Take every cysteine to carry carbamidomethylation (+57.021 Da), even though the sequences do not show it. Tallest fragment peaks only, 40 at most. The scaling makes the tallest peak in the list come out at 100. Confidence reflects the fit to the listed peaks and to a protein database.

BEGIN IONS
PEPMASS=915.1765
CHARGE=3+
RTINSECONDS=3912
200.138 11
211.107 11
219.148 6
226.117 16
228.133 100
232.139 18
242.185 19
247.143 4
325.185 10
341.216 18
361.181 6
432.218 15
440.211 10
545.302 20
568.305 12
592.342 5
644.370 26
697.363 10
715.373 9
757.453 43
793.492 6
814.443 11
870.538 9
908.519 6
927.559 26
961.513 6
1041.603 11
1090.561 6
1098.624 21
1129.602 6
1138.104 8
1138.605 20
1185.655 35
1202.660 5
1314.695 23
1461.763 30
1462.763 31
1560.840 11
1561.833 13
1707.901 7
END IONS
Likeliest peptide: INIKPQVDKFVFESGNGIIVLAEGR
Match confidence: secure
Formula: C125H203N33O36
Calculated monoisotopic mass: 2742.5068 Da
Matched intensity: 95%
Organism: Phaeodactylum tricornutum
Order not shown by the fragments: I1-N2, P5-V7, G24-R25
Identified fragments:
m/z 232.14: y2 +GR
m/z 361.18: y3 +E
m/z 432.22: y4 +A
m/z 545.30: y5 +L
m/z 644.37: y6 +V
m/z 757.45: y7 +I
m/z 870.54: y8 +I
m/z 927.56: y9 +G
m/z 1041.60: y10 +N
m/z 1098.62: y11 +G
m/z 1185.66: y12 +S
m/z 1314.70: y13 +E
m/z 1461.76: y14 +F
m/z 1560.84: y15 +V
m/z 1707.90: y16 +F
m/z 1138.10: y21^2
m/z 228.13: b2 +IN
m/z 341.22: b3 +I
m/z 793.49: b7
m/z 908.52: b8 +D
m/z 592.34: b10^2 +KF
m/z 211.11: b2-NH3
m/z 814.44: b14-H2O^2
m/z 200.14: a2
m/z 219.15: int. FV-CO
m/z 226.12: int. PQ
m/z 242.19: int. IK
m/z 247.14: int. FV
m/z 325.19: int. PQV
m/z 440.21: int. PQVD
m/z 568.31: int. PQVDK
m/z 715.37: int. PQVDKF
m/z 1138.61: y21^2 isotope
m/z 1462.76: y14 isotope
m/z 1561.83: y15 isotope

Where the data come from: The analysed material came from Phaeodactylum tricornutum. The digest was prepared with trypsin. Note that the instrument was Q Exactive Plus.